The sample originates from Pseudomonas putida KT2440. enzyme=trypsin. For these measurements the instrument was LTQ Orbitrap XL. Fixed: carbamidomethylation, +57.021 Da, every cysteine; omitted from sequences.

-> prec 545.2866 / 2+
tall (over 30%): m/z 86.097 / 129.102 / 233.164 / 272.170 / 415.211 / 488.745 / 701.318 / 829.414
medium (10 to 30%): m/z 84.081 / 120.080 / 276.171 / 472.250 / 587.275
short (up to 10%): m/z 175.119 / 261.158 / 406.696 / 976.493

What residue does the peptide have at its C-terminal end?
R = arginine.

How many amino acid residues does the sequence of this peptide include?
9 amino acid residues.

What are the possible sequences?
#1 IFKNDAEPR (high)

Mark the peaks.
imm. K-NH3 84.081
imm. L/I 86.097
imm. F 120.080
y1 175.119
a2 233.164
b2 261.158
y2 272.170
int FK 276.171
y7-NH3++ 406.696
y7++ 415.211
y4 472.250
y8++ 488.745
y5 587.275
y6 701.318
y7 829.414

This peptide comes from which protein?
5-aminovalerate aminotransferase DavT (davT, Q88RB9), residues 191 to 199.